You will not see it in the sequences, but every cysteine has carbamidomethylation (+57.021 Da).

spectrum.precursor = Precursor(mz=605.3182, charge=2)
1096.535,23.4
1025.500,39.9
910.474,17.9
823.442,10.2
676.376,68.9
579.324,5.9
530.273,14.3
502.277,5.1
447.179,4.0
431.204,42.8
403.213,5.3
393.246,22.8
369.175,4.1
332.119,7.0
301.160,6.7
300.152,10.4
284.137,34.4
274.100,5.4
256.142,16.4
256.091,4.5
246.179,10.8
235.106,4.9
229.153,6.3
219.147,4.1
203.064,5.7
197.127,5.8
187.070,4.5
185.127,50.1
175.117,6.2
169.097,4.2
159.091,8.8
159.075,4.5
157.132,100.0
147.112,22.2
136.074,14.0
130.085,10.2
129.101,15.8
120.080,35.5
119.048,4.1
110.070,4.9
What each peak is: 120.08: Imm-F, 129.10: y1-H2O, 130.09: y1-NH3, 147.11: y1, 157.13: a2, 159.08: int AD-CO, 159.09: Imm-W, 185.13: b2, 187.07: int AD, 203.06: int DS, 229.15: y2-NH3, 235.11: int SF, 246.18: y2, 256.09: int ADS-H2O, 256.14: int PW-CO, 274.10: int ADS, 284.14: int PW, 300.15: b3, 369.18: b4-H2O, 393.25: y3, 431.20: int FPW, 530.27: int PWFV, 579.32: y4, 676.38: y5, 823.44: y6, 910.47: y7, 1025.50: y8, 1096.54: y9
Candidate: LADSFPWFVK [99%]
Modifications: none
Elemental formula: C61H84N12O14
Cleavages seen: 9 of 9
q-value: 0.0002

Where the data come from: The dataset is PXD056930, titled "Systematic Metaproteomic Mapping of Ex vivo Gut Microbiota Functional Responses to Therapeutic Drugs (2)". Recorded for this sample: organism: human gut metagenome; material: feces (ex vivo cultured gut microbiota). Peptides were generated by digestion with trypsin. Fragmentation was carried out by HCD, with Orbitrap Exploris 480 as the instrument.